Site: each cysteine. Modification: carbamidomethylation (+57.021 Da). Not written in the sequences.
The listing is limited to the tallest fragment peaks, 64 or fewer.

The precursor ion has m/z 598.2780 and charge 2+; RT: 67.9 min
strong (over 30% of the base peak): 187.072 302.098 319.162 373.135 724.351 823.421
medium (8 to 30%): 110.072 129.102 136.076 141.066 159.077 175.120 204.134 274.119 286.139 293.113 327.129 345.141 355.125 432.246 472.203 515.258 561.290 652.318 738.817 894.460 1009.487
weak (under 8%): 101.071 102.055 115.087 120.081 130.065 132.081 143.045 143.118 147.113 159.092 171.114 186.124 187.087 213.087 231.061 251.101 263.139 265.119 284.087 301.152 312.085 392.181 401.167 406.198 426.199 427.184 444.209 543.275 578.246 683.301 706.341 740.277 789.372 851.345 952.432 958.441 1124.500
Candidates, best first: {"ADDAVYELN(deam)GK": "very strong"}
Elemental formula: C51H78N12O21
Mass error: +0.8 ppm
Intensity explained: 75%
Cleavages seen: 9 of 10
Precursor neutral mass: 1194.541 Da
Explained peaks: E immonium (102.06) | y1-H2O (129.10) | Y immonium (136.08) | int(AV-CO) (143.12) | y1 (147.11) | a2 (159.08) | int(AV) (171.11) | y2-H2O (186.12) | b2 (187.07) | y2 (204.13) | int(DD) (231.06) | int(VY) (263.14) | int(YE-CO) (265.12) | b3-H2O (284.09) | int(DAV) (286.14) | int(YE) (293.11) | y3-H2O (301.15) | b3 (302.10) | y3 (319.16) | a4 (345.14) | b4-H2O (355.13) | b4 (373.14) | int(VYE) (392.18) | int(DDAV) (401.17) | int(YEL) (406.20) | y4 (432.25) | a5 (444.21) | b5 (472.20) | y5-H2O (543.28) | y5 (561.29) | y6-H2O (706.34) | y6 (724.35) | y7 (823.42) | y8 (894.46) | y9 (1009.49)

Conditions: The sample under study is from Homo sapiens. Conditions of this sample: material: cell line. The spectra were recorded with HCD fragmentation.